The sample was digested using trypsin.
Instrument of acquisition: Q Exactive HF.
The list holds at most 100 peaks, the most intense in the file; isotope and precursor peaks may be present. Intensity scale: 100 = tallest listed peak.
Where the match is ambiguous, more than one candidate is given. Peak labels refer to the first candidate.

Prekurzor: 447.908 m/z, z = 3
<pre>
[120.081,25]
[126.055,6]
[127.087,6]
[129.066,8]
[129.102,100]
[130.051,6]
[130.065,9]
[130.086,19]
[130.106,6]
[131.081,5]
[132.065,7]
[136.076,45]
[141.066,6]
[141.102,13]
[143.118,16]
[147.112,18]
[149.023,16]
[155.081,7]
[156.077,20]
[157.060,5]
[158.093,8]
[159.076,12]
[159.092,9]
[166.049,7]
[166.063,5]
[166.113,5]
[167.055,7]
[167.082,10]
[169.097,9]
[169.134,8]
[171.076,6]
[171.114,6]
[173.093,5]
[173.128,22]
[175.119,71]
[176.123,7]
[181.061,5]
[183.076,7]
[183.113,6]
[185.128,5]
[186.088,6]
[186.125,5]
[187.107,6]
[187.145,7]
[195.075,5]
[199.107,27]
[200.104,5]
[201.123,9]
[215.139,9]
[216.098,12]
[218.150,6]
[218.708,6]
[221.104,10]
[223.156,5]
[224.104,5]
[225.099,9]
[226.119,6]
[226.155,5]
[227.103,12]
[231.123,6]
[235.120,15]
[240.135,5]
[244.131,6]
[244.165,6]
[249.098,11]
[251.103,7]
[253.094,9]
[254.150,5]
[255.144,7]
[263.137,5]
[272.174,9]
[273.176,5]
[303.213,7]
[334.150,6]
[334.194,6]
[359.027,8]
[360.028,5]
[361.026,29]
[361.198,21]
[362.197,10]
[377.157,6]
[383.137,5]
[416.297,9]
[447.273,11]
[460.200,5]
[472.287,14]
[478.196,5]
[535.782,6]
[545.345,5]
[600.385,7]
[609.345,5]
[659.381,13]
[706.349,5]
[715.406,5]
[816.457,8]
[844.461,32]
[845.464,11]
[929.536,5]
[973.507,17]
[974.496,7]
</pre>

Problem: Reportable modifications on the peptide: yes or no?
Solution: None.

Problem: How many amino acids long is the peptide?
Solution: Its length is 12 residues.

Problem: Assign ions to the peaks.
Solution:
| m/z | ion |
|---|---|
| 131.081 | a2 |
| 141.066 | b2-H2O |
| 158.093 | y1-NH3 |
| 159.076 | b2 |
| 175.119 | y1 |
| 176.123 | y1 isotope |
| 244.165 | a3 |
| 254.150 | b3-H2O |
| 303.213 | y2 |
| 416.297 | y3 |
| 535.782 | y9^2 |
| 659.381 | y5 |
| 844.461 | y7 |
| 845.464 | y7 isotope |
| 973.507 | y8 |

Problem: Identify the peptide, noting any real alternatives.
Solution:
#1 ASIPEGQNELKR: 99%